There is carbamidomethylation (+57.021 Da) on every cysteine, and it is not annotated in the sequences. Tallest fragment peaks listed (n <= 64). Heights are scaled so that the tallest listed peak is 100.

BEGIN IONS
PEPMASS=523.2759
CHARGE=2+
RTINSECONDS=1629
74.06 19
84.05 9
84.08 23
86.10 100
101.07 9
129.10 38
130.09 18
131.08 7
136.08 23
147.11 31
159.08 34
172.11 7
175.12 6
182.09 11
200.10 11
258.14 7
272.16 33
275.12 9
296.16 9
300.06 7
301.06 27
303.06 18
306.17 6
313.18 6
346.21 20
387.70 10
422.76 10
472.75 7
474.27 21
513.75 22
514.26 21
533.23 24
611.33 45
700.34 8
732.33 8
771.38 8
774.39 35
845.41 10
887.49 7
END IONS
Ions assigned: 147.11: y1, 346.21: y3, 474.27: y4, 611.33: y5, 306.17: y5^2, 774.39: y6, 387.70: y6^2, 472.75: y8^2, 159.08: b2, 272.16: b3, 700.34: b6, 771.38: b7, 129.10: y1-H2O, 130.09: y1-NH3, 258.14: y2-NH3, 74.06: a1, 131.08: a2, 172.11: int QA-CO, 200.10: int QA, 84.05: imm. Q-NH3, 84.08: imm. K-NH3, 86.10: imm. L/I, 101.07: imm. Q, 136.08: imm. Y
Proposed peptide: TGLYHQAQK (secure, 99%)
Chemical formula: C46H72N14O14
Monoisotopic mass: 1044.5352 Da
Share of listed intensity explained: 73%
Protein match: Probable di/tripeptide-binding protein 5 (dppA5, A0A0H2ZI72)
Species: Pseudomonas aeruginosa
Measured neutral mass: 1044.537 Da
Order not shown by the fragments: none

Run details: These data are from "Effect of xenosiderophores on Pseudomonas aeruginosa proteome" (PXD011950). The biological material was derived from Pseudomonas aeruginosa PAO1. Conditions of this sample: strain: PAO1; material: cell lysate; medium: iron-starvation medium. Peptides were generated by digestion with trypsin. Acquisition was done on Q Exactive.